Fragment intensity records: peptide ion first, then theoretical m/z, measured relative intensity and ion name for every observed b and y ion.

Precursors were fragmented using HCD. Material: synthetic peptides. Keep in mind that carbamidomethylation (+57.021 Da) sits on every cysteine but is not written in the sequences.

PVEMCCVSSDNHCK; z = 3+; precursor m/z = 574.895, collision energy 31
147.113 8% = y1
197.128 30% = b2
222.605 1% = y3++
279.626 4% = y4++
307.143 22% = y2
326.171 22% = b3
337.140 2% = y5++
380.656 8% = y6++
424.172 20% = y7++
444.202 11% = y3
457.212 21% = b4
473.706 5% = y8++
553.721 4% = y9++
558.245 15% = y4
617.242 19% = b5
633.737 20% = y10++
673.272 15% = y5
699.257 16% = y11++
760.304 36% = y6
763.778 32% = y12++
777.273 23% = b6
813.312 16% = y13++
847.336 100% = y7
876.341 3% = b7
946.405 16% = y8
1106.435 8% = y9
1266.466 3% = y10

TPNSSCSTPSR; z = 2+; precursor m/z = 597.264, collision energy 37
175.119 11% = y1
199.108 31% = b2
262.151 4% = y2
313.151 5% = b3
354.161 4% = y6++
359.204 46% = y3
400.183 5% = b4
460.251 16% = y4
498.214 2% = y9++
546.741 42% = y10++
547.283 36% = y5
707.314 49% = y6
794.346 67% = y7
881.378 100% = y8
995.421 100% = y9
1092.474 12% = y10

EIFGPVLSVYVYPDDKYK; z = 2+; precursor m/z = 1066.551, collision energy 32
147.113 4% = y1
243.134 28% = b2
310.176 12% = y2
390.202 6% = b3
438.271 17% = y3
447.224 6% = b4
553.298 17% = y4
643.345 18% = b6
668.325 4% = y5
745.382 4% = y12++
756.429 9% = b7
765.378 100% = y6
843.443 14% = y14++
843.461 14% = b8
871.954 12% = y15++
928.441 65% = y7
942.529 3% = b9
945.488 10% = y16++
1027.510 29% = y8
1190.573 52% = y9
1204.661 1% = b11
1289.641 17% = y10
1376.673 44% = y11
1489.757 17% = y12
1685.879 4% = y14
1742.900 3% = y15

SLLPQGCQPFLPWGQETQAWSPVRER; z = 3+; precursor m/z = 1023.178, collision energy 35
175.119 19% = y1
201.123 46% = b2
304.162 2% = y2
314.207 4% = b3
372.212 4% = y6++
465.251 3% = y7++
500.770 2% = y8++
615.323 4% = y10++
743.416 2% = y6
743.873 3% = y12++
772.384 9% = y13++
865.424 5% = y14++
884.429 5% = b8
913.950 72% = y15++
970.492 13% = y16++
1044.026 7% = y17++
1092.553 100% = y18++
1128.591 3% = y9
1156.582 12% = y19++
1236.598 11% = y20++
1265.108 49% = y21++
1329.138 10% = y22++
1377.664 59% = y23++
1826.893 3% = y15

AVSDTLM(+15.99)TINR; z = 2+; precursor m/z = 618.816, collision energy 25
171.113 65% = b2
175.119 7% = y1
258.145 13% = b3
289.162 24% = y2
325.668 1% = y5++
373.172 7% = b4
382.210 3% = y6++
402.246 10% = y3
432.734 10% = y7++
474.219 9% = b5
490.247 3% = y8++
503.294 31% = y4
533.763 36% = y9++
583.298 6% = y10++
587.304 6% = b6
650.329 46% = y5
734.339 3% = b7
763.413 28% = y6
835.387 1% = b8
864.461 22% = y7
948.471 1% = b9
979.488 20% = y8
1062.514 1% = b10
1066.520 100% = y9
1165.588 1% = y10

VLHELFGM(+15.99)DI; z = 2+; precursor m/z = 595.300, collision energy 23
132.102 14% = y1
213.160 4% = b2
247.129 66% = y2
350.219 8% = b3
394.164 9% = y3
398.721 1% = b7++
451.186 22% = y4
472.239 13% = b8++
479.261 14% = b4
529.752 100% = b9++
545.766 1% = y9++
592.345 38% = b5
598.254 19% = y5
739.414 52% = b6
796.435 25% = b7
840.381 1% = y7
943.471 70% = b8
977.440 4% = y8
1058.498 60% = b9
1090.524 1% = y9